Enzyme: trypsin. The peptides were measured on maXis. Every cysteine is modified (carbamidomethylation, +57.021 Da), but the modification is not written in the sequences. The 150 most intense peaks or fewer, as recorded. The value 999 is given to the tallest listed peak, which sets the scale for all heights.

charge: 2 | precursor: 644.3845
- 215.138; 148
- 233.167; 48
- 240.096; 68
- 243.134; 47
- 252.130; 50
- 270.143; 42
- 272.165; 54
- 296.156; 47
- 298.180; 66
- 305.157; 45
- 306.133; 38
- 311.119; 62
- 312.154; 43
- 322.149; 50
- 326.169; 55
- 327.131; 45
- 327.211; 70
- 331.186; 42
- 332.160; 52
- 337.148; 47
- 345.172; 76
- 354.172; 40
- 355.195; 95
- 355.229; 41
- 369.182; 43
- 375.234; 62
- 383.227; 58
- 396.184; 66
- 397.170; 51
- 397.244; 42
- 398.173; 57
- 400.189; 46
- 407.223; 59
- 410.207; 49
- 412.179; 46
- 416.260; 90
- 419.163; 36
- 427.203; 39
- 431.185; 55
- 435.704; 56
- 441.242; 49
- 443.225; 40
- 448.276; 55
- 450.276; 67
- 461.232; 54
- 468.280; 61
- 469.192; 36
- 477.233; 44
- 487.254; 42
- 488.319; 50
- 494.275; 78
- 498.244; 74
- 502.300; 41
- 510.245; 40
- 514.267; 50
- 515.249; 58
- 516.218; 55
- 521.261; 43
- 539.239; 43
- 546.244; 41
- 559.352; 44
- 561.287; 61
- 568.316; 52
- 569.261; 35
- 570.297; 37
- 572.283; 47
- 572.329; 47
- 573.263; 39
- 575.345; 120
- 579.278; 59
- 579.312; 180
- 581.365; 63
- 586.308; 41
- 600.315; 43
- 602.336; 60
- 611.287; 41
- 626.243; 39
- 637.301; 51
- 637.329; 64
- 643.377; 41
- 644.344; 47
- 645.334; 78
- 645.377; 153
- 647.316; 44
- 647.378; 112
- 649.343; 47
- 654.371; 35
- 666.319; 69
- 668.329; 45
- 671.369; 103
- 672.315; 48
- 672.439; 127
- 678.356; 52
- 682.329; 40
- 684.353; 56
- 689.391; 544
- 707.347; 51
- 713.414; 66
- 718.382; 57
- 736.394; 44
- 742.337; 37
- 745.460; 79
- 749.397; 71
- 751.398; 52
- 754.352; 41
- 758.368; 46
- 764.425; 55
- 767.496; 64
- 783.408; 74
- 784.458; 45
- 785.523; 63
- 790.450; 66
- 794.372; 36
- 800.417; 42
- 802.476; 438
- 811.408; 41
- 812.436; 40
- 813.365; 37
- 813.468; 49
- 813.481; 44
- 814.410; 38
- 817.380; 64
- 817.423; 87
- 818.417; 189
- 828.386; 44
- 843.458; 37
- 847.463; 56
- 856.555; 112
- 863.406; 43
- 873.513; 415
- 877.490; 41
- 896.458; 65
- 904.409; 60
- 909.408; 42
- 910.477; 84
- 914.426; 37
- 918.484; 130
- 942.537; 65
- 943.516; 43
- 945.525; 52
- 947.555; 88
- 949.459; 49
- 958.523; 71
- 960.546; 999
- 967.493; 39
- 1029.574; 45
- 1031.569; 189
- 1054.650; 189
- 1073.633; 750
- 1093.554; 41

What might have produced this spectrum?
{"TLLSAINSISLR": "confident, 99%"}

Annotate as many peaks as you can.
y3 at 375.234; y4 at 488.319; y5 at 575.345; y6 at 689.391; y7 at 802.476; y8 at 873.513; y9 at 960.546; y10 at 1073.633; b2 at 215.138; b7 at 713.414; y7-H2O at 784.458; y9-H2O at 942.537; y9-NH3 at 943.516; b4-H2O at 397.244; b5-H2O at 468.280; b6-H2O at 581.365
Likely interfering peptide: SAYAFAELFNR [z=2] - y5 at 678.356; y6 at 749.397; y7 at 896.458; y8 at 967.493